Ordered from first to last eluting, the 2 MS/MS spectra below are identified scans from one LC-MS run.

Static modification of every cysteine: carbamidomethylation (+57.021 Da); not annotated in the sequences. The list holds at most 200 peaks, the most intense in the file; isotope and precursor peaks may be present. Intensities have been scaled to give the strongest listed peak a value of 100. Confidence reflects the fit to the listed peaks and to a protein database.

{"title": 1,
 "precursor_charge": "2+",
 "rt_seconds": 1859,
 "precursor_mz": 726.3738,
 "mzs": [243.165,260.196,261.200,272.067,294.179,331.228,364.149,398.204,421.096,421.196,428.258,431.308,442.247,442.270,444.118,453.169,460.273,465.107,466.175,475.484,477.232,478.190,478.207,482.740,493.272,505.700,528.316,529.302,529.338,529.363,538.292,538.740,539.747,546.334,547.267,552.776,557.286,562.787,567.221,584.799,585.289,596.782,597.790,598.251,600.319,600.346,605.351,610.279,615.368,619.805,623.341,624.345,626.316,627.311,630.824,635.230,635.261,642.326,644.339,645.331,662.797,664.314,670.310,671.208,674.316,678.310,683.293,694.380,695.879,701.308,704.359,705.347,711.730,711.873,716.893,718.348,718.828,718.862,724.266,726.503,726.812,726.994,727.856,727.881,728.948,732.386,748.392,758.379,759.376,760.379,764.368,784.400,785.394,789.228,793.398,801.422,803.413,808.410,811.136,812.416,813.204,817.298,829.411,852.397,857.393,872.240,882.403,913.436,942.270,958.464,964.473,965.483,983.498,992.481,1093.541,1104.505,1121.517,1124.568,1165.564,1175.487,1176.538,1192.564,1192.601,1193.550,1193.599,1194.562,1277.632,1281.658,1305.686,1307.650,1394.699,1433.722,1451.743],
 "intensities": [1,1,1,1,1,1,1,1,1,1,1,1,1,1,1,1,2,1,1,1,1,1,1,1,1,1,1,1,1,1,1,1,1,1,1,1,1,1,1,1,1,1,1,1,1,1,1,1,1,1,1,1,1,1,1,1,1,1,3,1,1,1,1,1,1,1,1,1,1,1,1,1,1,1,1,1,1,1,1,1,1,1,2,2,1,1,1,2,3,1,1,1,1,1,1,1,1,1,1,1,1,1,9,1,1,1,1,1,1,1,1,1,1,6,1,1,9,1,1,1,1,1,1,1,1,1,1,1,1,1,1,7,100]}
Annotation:
mz,ion
243.17,y2-NH3+
260.20,y2+
331.23,y3+
364.15,internal-AYE
428.26,b4+
442.27,y4-H2O+
460.27,y4+
477.23,internal-YEAL
478.19,internal-NAYE
529.30,b5+
547.27,y10-H2O++
596.78,b11++
623.34,y5+
624.35,y5+ isotope
626.32,b6-H2O+
627.31,b6-NH3+
644.34,b6+
694.38,y6+
758.38,b7+
801.42,a8+
808.41,y7+
829.41,b8+
992.48,b9+
1104.51,b10-NH3+
1121.52,b10+
1192.56,b11+
1277.63,y12-H2O+
1451.74,precursor+
Possible peptides: {"RALSTDNAYEALK": "confident, 99%"}
Theoretical neutral mass: 1450.7416 Da

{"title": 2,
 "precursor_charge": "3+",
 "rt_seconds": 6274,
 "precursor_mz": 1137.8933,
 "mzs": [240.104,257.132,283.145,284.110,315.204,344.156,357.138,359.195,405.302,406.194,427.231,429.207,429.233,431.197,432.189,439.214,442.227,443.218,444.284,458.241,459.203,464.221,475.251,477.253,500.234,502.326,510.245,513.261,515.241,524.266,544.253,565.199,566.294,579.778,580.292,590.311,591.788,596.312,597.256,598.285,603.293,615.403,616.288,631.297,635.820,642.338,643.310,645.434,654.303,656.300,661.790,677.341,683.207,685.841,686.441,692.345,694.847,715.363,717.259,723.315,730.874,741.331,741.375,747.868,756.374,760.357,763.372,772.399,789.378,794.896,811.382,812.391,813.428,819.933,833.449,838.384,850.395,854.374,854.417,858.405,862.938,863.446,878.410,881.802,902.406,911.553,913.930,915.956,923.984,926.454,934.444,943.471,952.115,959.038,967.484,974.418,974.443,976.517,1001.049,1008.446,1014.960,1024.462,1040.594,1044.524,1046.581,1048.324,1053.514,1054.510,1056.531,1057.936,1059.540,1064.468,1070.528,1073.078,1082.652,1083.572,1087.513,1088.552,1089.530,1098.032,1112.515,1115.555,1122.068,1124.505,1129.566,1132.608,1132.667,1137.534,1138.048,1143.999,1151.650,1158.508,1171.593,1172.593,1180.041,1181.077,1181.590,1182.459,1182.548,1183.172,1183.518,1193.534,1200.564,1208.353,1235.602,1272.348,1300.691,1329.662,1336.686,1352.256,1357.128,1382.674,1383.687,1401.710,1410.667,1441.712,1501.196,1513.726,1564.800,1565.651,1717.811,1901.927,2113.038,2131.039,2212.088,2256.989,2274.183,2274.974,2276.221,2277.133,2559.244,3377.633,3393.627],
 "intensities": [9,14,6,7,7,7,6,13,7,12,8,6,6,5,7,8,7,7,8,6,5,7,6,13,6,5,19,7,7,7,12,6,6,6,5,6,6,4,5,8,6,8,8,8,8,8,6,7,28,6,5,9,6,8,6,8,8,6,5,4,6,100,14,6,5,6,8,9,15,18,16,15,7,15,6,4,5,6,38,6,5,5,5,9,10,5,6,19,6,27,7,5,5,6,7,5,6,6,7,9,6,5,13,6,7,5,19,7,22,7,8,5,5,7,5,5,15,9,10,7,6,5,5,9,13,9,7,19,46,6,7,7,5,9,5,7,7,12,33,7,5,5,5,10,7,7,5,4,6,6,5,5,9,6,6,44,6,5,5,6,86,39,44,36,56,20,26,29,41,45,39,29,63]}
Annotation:
mz,ion
442.23,internal-EIAQ
510.25,y4+
524.27,b5+
591.79,y11++
654.30,y6+
723.32,y7-H2O+
741.33,y7+
811.38,b8+
812.39,b8+ isotope
854.42,y8+
974.44,b9+
1053.51,y10+
1054.51,y10+ isotope
1087.51,b10+
1182.55,y11+
1382.67,y13+
1441.71,b14-H2O+
1717.81,b16+
1901.93,b18+
2113.04,b20-H2O+
2131.04,b20+
2212.09,b21-H2O+
Possible peptides: {"LPDTPADTYISITAEEIAQTVEQAISGSFMGR": "fairly confident, 90%"}
Theoretical neutral mass: 3410.6552 Da

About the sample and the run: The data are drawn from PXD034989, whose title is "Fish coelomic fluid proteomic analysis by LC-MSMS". Enzyme: trypsin. MS used: timsTOF Pro.